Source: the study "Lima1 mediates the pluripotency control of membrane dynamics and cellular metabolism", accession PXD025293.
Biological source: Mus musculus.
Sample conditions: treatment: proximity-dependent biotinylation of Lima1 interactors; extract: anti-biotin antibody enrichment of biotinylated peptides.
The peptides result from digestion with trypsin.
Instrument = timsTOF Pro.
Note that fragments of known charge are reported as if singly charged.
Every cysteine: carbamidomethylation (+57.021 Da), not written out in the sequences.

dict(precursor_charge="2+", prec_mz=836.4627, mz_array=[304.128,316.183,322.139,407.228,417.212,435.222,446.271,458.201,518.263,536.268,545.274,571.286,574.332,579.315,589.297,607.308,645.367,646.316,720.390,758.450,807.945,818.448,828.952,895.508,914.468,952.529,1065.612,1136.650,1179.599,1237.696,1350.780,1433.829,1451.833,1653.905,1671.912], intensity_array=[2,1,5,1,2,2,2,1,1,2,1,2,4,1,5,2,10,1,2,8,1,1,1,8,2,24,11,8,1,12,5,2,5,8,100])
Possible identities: {"GYTLTALGHLAQTLGR": 0.99}
Chemical formula: C74H122N22O22
Matched intensity: 93%
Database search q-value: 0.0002
Observed mass: 1670.911 Da
Order not shown by the fragments: T13-R16
Ion assignments: 304.128 (b3-H2O) | 316.183 (int TLT) | 322.139 (b3) | 407.228 (a4) | 417.212 (b4-H2O) | 435.222 (b4) | 446.271 (y4) | 518.263 (b5-H2O) | 536.268 (b5) | 574.332 (y5) | 579.315 (a6) | 589.297 (b6-H2O) | 607.308 (b6) | 645.367 (y6) | 720.390 (b7) | 758.450 (y7) | 807.945 (y15 2+) | 895.508 (y8) | 914.468 (b9) | 952.529 (y9) | 1065.612 (y10) | 1136.650 (y11) | 1237.696 (y12) | 1350.780 (y13) | 1433.829 (y14-H2O) | 1451.833 (y14) | 1671.912 (precursor)